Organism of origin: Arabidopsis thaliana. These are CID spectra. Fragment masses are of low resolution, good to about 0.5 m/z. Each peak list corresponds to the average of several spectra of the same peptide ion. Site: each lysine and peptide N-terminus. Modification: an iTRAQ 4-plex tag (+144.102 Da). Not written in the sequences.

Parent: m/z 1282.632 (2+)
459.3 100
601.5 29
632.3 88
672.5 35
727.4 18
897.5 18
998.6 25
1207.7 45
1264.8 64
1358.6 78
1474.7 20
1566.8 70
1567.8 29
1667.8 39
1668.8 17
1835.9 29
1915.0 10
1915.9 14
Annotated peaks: y3 at 459.3, b5 at 632.3, b13 at 1358.6, y16 at 1566.8, y17 at 1667.8, y6 at 672.5, y5 at 601.5, y16 isotope at 1567.8, y19 at 1835.9, b9 at 998.6, b8 at 897.5, y17 isotope at 1668.8, y20-NH3 at 1915.9, y20-H2O at 1915.0
Suggested sequence: AAEDTPPATASSDSSSTTAAAAPAK (prob. 90%)
Formula: C100[13C]6H174N28[15N]2O43 | Calculated mass: 2563.2493 Da | Matched intensity: 80% | Bond coverage: 8 of 24 | From protein: Photosystem I reaction center subunit IV B, chloroplastic (PSAE2, Q9S714) | Residues: 47-71